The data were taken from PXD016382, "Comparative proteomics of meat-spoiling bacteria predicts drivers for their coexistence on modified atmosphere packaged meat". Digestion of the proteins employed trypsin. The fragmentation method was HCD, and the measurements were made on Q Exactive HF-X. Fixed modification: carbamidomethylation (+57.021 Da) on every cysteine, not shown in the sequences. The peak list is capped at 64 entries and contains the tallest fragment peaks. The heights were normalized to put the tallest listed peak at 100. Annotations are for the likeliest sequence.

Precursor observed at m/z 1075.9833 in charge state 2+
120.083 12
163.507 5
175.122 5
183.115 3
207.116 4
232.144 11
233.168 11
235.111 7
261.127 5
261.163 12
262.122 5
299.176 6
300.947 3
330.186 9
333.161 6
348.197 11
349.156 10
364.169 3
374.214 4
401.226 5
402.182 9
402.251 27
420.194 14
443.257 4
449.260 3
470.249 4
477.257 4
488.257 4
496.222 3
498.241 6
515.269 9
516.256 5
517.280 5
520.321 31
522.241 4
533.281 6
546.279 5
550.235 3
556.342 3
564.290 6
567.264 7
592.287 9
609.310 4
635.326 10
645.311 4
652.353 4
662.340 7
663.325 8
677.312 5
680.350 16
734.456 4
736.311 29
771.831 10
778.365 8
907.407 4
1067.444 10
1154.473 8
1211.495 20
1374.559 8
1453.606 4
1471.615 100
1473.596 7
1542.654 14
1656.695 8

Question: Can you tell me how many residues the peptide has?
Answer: The peptide has 19 residues.

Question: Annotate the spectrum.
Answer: y1 = 175.12; y2 = 232.14; y4 = 402.25; y5 = 517.28; y6 = 677.31; y7 = 778.37; y8 = 907.41; y9 = 1067.44; y10 = 1154.47; y11 = 1211.50; y12 = 1374.56; y13 = 1471.62; y13++ = 736.31; y14 = 1542.65; y14++ = 771.83; y15 = 1656.70; b2 = 261.16; b3 = 348.20; b5 = 609.31; b6 = 680.35; y13-H2O = 1453.61; b3-H2O = 330.19; b4-H2O = 477.26; b5-NH3 = 592.29; b6-H2O = 662.34; b6-NH3 = 663.33; a2 = 233.17; a6 = 652.35; int. FS-CO = 207.12; int. FS = 235.11; int. PY = 261.13; int. FN = 262.12; int. FNA = 333.16; int. SFN = 349.16; int. SFNA = 420.19; int. FSFN = 496.22; immonium F = 120.08

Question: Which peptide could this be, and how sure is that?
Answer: {"LFSFNAPYGSCETCDGLGR": 0.99}

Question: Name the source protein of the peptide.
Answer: UvrABC system protein A (uvrA, A0A2X0SCH9, Brochothrix thermosphacta), residues 267 to 285.